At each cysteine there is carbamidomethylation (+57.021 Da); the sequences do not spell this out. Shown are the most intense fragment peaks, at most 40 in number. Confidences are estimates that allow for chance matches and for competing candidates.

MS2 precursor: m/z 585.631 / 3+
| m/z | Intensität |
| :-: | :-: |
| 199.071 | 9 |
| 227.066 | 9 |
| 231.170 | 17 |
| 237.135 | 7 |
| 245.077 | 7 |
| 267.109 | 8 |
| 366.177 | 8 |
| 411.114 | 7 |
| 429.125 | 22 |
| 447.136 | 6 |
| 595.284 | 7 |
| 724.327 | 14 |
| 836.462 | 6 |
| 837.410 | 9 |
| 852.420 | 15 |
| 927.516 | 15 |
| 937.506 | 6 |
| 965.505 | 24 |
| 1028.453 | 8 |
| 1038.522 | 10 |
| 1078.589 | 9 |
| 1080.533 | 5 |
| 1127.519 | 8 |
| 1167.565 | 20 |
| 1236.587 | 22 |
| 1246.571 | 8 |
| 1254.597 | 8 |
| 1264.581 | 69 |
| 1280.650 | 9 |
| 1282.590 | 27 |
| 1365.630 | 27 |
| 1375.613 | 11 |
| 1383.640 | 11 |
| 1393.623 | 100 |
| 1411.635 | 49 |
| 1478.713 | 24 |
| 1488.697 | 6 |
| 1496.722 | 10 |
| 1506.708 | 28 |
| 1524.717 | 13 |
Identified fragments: 231.170 y2, 245.077 b2, 447.136 b4, 1282.590 b11, 1411.635 b12, 1524.717 b13, 227.066 b2-H2O, 429.125 b4-H2O, 1028.453 b9-H2O, 1127.519 b10-H2O, 1264.581 b11-H2O, 1393.623 b12-H2O, 1506.708 b13-H2O, 1254.597 a11, 1383.640 a12, 1496.722 a13, 237.135 internal VH, 267.109 internal HE, 366.177 internal VHE
Rank 1: EDSDLKKDDVHEIVL
Conf.: 90%
Not ruled out: none
Molecular formula: C75H123N19O29
Theoretical neutral mass: 1753.8734 Da
Bond coverage: 5 of 14
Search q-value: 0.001
Protein match: Heat shock 70 kDa protein C (hsp-3, P27420)
Species: Caenorhabditis elegans
Order not shown by the fragments: E1-D2, S3-D4, L5-H11, V14-L15

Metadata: Species sampled: Caenorhabditis elegans. Recorded for this sample: strain: syp-4::ha(ie29); gfp::cosa-1(meIs8); genotype: HA-tagged SYP-4, GFP-tagged COSA-1; material: meiotic nuclei from germline; time: young adult (48 hours after L1); medium: peptone-enriched nematode growth medium with E. coli OP50; treatment: bait: anti-HA antibody (SYP-4::HA); extract: anti-HA immunoprecipitation, in-gel digestion. Proteins were digested with chymotrypsin.